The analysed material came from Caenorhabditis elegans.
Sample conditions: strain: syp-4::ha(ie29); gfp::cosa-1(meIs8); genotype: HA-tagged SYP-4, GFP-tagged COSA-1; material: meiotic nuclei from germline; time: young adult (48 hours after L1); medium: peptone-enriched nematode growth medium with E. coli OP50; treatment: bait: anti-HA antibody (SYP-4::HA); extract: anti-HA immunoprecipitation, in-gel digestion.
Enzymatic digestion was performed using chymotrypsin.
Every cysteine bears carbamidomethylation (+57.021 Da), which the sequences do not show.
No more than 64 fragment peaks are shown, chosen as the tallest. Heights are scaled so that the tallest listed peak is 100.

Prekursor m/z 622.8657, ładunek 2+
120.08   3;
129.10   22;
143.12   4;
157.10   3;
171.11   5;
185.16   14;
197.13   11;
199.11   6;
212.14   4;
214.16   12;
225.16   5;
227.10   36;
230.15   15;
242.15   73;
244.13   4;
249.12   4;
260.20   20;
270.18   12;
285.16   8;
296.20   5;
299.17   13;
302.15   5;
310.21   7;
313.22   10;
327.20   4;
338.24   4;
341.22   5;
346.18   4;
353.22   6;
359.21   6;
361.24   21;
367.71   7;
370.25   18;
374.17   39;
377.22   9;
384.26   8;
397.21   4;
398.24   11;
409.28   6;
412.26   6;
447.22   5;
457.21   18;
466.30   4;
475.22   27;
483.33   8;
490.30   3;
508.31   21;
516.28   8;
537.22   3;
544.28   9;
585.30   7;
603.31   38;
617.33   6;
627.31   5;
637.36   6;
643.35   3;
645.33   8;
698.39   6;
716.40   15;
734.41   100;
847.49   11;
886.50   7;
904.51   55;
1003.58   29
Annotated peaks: {"y6": 734.41, "b3": 242.15, "y8": 904.51, "internal PEF": 374.17, "internal PEFTK": 603.31, "internal PE": 227.10, "y9": 1003.58, "internal PEFT": 475.22, "internal VG-CO": 129.10, "y3": 361.24, "y4": 508.31, "y2": 260.20, "a5": 370.25, "y6-H2O": 716.40, "internal TK": 230.15, "a3": 214.16, "internal GIV": 270.18, "y7": 847.49, "b5": 398.24, "a4": 313.22, "internal FTK": 377.22, "y6^2": 367.71, "y8-H2O": 886.50, "internal FTK-H2O": 359.21, "y5": 637.36, "internal PE-CO": 199.11, "b4": 341.22, "internal GI": 171.11, "internal GIVG": 327.20, "internal GI-CO": 143.12, "internal GLPE": 397.21, "internal TK-H2O": 212.14, "internal FT": 249.12, "immonium F": 120.08, "internal VG": 157.10, "y4-H2O": 490.30}
Possible peptides: {"AGIVGLPEFTKL": "firm, 99%"}
Modifications: none
Molecular formula: C59H97N13O16
Share of listed intensity explained: 77%
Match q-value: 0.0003
From protein: Aspartate aminotransferase (got-2.2, Q17994)
Protein positions: 82-93
Observed mass: 1243.717 Da
Residues the ladder does not order: A1-I3, K11-L12